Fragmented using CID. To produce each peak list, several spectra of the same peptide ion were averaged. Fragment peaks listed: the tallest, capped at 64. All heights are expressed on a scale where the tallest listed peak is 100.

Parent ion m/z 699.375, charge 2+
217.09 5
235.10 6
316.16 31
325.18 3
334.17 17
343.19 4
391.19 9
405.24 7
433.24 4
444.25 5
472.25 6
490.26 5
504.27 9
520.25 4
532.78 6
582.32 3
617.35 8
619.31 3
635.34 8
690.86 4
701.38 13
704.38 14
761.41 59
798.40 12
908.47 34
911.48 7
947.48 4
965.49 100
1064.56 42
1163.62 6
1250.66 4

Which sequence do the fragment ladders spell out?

The neutral mass is 1396.735 Da for the 2+ precursor at m/z 699.375.

Stepping through the y ions from the C-terminus, beginning from water plus a proton (19.018):
y? 391.19: +372.17 = possibly W + W
y? 504.27: +113.08 = L/I
y? 617.35: +113.08 = L/I
y? 704.38: +87.03 = S
y? 761.41: +57.03 = G
y? 908.47: +147.06 = F
y? 965.49: +57.02 = G
y? 1064.56: +99.07 = V
y? 1163.62: +99.06 = V
y? 1250.66: +87.04 = S
Subtract the last y ion from the whole peptide (MH+): 147.08 = F

Reading from the N-terminal end, the b series starts at a proton (1.007):
b2 235.10: +234.09 = a gap that may be A + Y, or F + S, or H + P (this step gives no order)
b3 334.17: +99.07 = V
b4 433.24: +99.07 = V
b5 490.26: +57.02 = G

Reading, N- to C-terminus: FSVVGFGSLL{372.17} (unresolved stretches are given as masses). L is written for L/I.

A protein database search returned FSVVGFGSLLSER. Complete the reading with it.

Gap 372.17 -> SER (372.176)
Its calculated mass is 1396.735 Da, and the precursor gives 1396.735.

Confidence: 0.99
Peak annotations:
b2-H2O 217.09
b2 235.10
b3-H2O 316.16
b3 334.17
int(SVVG) 343.19
y3 391.19
a4 405.24
b4 433.24
b5-H2O 472.25
b5 490.26
y4 504.27
y10++ 532.78
y11++ 582.32
y5 617.35
b6-H2O 619.31
p-NH3++ 690.86
y6 704.38
y7 761.41
y8 908.47
y9-H2O 947.48
y9 965.49
y10 1064.56
y11 1163.62
y12 1250.66